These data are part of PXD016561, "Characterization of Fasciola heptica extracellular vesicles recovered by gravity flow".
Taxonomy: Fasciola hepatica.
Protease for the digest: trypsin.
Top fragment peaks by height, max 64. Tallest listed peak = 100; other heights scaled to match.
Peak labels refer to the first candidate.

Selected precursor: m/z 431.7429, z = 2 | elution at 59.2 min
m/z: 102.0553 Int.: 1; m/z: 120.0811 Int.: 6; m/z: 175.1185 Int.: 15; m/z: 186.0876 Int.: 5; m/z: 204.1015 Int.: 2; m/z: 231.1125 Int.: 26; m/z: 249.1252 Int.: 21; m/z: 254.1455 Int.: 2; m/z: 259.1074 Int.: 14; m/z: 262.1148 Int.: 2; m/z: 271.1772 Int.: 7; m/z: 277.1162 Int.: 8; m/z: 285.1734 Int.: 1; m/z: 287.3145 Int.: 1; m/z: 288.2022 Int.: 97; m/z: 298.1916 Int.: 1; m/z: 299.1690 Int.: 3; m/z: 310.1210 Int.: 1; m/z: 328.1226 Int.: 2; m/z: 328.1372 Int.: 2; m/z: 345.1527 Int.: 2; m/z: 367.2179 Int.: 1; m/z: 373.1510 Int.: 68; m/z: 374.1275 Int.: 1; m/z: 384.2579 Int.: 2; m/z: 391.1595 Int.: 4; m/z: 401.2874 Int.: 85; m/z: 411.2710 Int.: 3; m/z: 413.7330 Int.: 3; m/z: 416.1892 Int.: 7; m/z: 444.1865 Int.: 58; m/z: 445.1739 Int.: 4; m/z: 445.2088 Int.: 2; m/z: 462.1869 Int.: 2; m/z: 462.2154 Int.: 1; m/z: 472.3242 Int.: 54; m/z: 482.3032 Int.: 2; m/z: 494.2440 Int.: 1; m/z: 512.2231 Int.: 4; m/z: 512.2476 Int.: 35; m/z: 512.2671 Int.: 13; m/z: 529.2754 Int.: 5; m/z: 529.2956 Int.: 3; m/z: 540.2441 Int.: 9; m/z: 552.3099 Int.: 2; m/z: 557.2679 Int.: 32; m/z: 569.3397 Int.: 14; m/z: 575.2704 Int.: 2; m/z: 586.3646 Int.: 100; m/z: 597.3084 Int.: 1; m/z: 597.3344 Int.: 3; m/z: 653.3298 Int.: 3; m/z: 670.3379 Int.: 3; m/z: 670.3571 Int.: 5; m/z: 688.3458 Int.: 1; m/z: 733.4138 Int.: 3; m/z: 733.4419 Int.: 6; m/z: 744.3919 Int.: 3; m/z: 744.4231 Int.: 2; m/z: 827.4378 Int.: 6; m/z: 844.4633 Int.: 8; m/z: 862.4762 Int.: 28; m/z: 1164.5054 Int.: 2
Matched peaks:
586.3646,y(5)
288.2022,y(2)
401.2874,y(3)
373.1510,b(3)-H2O
444.1865,b(4)-H2O
472.3242,y(4)
557.2679,b(5)-H2O
862.4762,precursor
249.1252,a(2)
175.1185,y(1)
569.3397,y(5)-NH3
259.1074,b(2)-H2O
277.1162,b(2)
271.1772,y(2)-NH3
120.0811,immonium F
733.4419,y(6)
670.3571,b(6)-H2O
186.0876,NA internal
391.1595,b(3)
445.1739,b(4)-NH3
299.1690,NAI internal
384.2579,y(3)-NH3
285.1734,y(5)-NH3(2+)
374.1275,b(3)-NH3
367.2179,y(6)(2+)
102.0553,a(1)
Ranking:
* EFNAIIR, probability 99%
Mass error: +0.5 ppm
Matched intensity: 79%
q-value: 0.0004
Species: Fasciola hepatica